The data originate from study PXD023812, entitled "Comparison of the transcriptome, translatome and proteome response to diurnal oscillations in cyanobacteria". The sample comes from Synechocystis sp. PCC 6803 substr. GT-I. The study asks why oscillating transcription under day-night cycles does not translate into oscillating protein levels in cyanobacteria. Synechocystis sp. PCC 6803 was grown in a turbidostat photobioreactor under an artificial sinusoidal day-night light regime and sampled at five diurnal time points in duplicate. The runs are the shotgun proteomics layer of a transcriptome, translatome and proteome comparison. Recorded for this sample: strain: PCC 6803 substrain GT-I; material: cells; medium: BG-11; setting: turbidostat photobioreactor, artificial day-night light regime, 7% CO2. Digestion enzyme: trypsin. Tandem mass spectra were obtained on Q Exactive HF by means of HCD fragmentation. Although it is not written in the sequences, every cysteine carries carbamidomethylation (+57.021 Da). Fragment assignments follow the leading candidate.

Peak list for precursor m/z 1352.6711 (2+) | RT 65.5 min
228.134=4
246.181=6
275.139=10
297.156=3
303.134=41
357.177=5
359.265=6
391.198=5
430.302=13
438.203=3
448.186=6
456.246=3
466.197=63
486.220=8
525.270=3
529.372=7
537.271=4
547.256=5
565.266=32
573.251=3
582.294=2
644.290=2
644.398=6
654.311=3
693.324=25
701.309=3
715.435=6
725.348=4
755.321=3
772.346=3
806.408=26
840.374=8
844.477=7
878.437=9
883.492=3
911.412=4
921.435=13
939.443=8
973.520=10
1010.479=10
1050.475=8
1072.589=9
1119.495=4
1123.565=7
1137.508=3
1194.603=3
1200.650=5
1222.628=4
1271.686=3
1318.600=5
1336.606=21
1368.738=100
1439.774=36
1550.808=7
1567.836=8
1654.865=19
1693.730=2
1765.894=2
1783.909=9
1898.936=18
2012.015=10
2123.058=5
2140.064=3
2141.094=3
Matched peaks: 1368.74 is y13, 466.20 is b3, 303.13 is b2, 1439.77 is y14, 565.27 is b4, 806.41 is b6, 693.32 is b5, 1336.61 is b11, 1654.87 is y16, 1898.94 is y18, 921.44 is b7, 430.30 is y4, 973.52 is y9, 2012.02 is y19, 275.14 is a2, 1783.91 is y17, 1072.59 is y10, 1567.84 is y15, 1050.48 is b8, 486.22 is int QLDE, 1550.81 is y15-NH3, 844.48 is y8, 529.37 is y5, 644.40 is y6, 715.44 is y7, 359.27 is y3, 246.18 is y2, 448.19 is b3-H2O, 391.20 is int YVQ, 357.18 is int QLD, 547.26 is b4-H2O, 2123.06 is y20-NH3, 1200.65 is y11, 1318.60 is b11-H2O, 228.13 is int VQ, 537.27 is a4, 1119.50 is b9-H2O, 654.31 is int PAQVEE, 2140.06 is y20, 456.25 is int VQLD, 297.16 is int QAP, 525.27 is int PAQVE, 1271.69 is y12, 438.20 is a3, 1137.51 is b9, 1765.89 is y17-H2O
Peptide: (+26.02)-EFYVQLDESQAPAQVEEADVAIVK
Chance of being right: 0.90
Modified residues: an acetaldehyde adduct on the N-terminus
Monoisotopic mass: 2703.3279 Da
Explained intensity: 88%
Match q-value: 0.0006
Species: Synechocystis sp.
Precursor neutral mass: 2703.328 Da